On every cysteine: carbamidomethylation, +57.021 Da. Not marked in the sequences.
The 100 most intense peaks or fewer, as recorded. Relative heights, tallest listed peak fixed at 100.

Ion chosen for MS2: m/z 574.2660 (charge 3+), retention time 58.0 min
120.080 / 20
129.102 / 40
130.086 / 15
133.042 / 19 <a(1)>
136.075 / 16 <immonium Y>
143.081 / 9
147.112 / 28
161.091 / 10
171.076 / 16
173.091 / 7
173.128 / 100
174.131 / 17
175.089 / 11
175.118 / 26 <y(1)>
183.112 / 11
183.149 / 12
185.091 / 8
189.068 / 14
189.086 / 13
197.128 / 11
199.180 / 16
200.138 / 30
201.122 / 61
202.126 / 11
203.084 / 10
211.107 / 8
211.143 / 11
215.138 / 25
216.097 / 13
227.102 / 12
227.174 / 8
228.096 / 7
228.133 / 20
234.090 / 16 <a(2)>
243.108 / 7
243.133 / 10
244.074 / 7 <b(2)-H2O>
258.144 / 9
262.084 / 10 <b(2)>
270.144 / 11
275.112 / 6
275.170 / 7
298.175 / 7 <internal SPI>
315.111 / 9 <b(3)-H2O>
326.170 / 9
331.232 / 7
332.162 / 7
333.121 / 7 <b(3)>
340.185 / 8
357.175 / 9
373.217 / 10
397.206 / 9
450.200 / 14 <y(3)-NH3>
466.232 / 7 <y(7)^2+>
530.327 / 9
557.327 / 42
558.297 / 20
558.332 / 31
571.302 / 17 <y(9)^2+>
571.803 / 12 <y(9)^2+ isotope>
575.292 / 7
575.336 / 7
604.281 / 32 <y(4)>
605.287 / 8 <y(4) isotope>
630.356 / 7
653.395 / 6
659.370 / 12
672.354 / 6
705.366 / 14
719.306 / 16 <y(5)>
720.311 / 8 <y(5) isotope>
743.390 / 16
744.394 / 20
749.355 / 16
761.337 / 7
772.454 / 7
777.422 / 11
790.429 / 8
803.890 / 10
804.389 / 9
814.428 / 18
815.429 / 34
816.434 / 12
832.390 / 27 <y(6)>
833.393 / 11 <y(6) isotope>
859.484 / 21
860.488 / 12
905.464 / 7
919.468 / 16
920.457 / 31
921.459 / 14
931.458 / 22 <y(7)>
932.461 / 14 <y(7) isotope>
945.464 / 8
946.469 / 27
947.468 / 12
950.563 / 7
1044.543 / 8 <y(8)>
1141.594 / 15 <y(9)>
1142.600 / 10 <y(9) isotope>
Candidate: CTACSPIVLDHYER
Chance of being right: 0.99
Molecular formula: C72H113N21O24S2
Explained intensity: 23%
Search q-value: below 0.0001
Protein: Ubiquitin-like modifier-activating enzyme ATG7 (ATG7, A0A671W3V5)
Protein positions: 663-676

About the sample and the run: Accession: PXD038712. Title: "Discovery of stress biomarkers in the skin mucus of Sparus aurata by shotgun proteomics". Taxonomy: Sparus aurata. Gilthead seabream were exposed to mild and more intense levels of different stressors (overcrowding, repeated net-handling, hypoxia) in triplicate tanks, with four fish per tank sampled. Skin mucus proteomes were profiled by shotgun proteomics to find minimally invasive stress biomarkers and stress-related pathway changes. Conditions of this sample: material: skin mucus; treatment: hypoxia. The proteins had been digested by trypsin. Spectra were acquired on Q Exactive.